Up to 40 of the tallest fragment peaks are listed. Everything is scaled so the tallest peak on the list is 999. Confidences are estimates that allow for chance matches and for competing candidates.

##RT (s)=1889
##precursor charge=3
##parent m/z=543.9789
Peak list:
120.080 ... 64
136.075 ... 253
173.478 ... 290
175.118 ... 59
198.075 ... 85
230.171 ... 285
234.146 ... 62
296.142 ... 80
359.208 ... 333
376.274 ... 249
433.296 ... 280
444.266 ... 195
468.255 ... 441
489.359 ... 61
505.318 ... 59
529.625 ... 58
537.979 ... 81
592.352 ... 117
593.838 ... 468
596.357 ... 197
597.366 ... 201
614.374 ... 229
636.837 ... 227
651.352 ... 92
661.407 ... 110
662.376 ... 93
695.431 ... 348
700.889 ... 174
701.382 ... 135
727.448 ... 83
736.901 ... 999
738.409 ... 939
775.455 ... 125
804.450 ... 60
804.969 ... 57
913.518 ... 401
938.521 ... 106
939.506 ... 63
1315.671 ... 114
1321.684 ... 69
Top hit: (+229.16)-VDGLIADVYGK(+229.16) with a sodium ion in place of a proton (+21.982 Da); the site is not settled
Assignment confidence: 90%
Source protein: Reticulon-like protein (CHLRE_16g689087v5, A8JAH1) | Species: Chlamydomonas reinhardtii
Matched peaks:
m/z 593.838: y9(2+)
m/z 695.431: y4
m/z 230.171: cleaved tag
m/z 433.296: y2
m/z 136.075: imm. Y
m/z 376.274: y1
m/z 614.374: b4
m/z 596.357: y3
m/z 444.266: b2
m/z 651.352: y10(2+)
m/z 727.448: b5
m/z 537.979: p-18(3+)

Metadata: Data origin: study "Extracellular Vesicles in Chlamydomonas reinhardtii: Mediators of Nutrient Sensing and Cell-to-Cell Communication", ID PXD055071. The biological source of the sample is Chlamydomonas reinhardtii. Conditions of this sample: material: extracellular vesicles from culture medium. The digesting enzyme was trypsin. Spectra were recorded on Orbitrap Fusion using HCD fragmentation.